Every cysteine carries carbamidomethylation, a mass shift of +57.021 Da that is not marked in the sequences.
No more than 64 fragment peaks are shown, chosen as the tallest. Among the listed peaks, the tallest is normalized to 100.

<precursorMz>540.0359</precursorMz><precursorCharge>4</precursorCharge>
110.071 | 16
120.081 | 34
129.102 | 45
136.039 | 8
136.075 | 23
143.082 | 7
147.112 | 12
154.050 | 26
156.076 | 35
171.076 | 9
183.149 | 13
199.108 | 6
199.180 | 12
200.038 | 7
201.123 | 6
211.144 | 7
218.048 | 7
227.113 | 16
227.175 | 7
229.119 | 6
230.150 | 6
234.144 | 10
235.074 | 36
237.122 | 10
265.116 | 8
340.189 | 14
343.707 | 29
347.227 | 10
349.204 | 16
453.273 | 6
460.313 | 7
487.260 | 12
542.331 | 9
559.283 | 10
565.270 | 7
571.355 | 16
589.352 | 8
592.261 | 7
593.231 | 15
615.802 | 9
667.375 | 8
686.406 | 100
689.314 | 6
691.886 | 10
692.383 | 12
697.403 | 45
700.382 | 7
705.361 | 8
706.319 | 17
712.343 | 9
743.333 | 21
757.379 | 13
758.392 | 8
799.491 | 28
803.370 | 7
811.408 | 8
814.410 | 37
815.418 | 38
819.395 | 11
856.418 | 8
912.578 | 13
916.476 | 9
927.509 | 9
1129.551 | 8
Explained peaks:
147.112 → y1 +K
757.379 → y6
814.410 → y7 +G
1129.551 → y10 +SDL
615.802 → y11 2+ +T
211.144 → b2 +LP
129.102 → y1-H2O
183.149 → a2
120.081 → imm F
136.075 → imm Y
815.418 → y7 isotope
ID: LPGKLEAAFTSDLGGYDKFK
Est. probability: 90%
Competing matches: none
Mods: none; Bonds covered: 6 of 19; Order not fixed by the main ion series: L1-P2, G3-F9, S11-L13, G15-F19
Looks chimeric with: NPDEHIILPEIISK [z=3] - y2 234.144, y3 347.227, y4 460.313, y5 589.352, b5 593.231, y6 686.406, b6 706.319, y7 799.491, b7 819.395, y8 912.578

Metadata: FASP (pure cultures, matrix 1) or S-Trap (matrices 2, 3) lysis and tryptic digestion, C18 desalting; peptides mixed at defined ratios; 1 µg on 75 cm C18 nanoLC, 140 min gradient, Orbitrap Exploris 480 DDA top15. The sample was digested using trypsin. Spectra from Orbitrap Exploris 480, fragmentation method HCD.